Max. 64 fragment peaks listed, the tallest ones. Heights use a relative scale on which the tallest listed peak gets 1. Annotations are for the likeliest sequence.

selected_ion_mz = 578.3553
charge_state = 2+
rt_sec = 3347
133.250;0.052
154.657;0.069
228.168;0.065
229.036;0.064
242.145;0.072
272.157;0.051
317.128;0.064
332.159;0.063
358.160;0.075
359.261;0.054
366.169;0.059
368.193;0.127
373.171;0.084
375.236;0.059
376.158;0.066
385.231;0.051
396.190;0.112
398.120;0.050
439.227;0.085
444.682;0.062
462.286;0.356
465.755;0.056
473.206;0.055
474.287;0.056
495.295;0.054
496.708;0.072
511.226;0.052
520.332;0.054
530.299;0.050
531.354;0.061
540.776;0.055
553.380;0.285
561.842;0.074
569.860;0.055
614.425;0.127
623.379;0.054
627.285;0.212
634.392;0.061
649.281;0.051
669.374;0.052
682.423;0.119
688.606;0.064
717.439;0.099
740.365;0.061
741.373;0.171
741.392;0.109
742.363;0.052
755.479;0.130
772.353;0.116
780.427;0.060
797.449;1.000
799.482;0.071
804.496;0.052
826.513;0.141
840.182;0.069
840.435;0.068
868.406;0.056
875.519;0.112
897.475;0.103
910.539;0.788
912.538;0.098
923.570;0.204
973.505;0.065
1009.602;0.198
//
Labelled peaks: y2-H2O+ at 228.168; int LED at 358.160; y3+ at 359.261; y4+ at 474.287; b4+ at 553.380; b5+ at 682.423; b6-NH3+ at 780.427; b6+ at 797.449; b7+ at 910.539; b8+ at 1009.602
Top candidate: (+57.02)-RLLLEDLVK, 30%
Measured neutral mass: 1154.696 Da

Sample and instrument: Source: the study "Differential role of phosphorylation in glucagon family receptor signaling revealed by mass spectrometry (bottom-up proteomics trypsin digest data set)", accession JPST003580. Sample origin: Homo sapiens. Sample details: strain: FreeStyle 293-F; material: cells; treatment: biotinylated GCGR agonist; dose: 1 µM; time: 10 min. Protease: trypsin.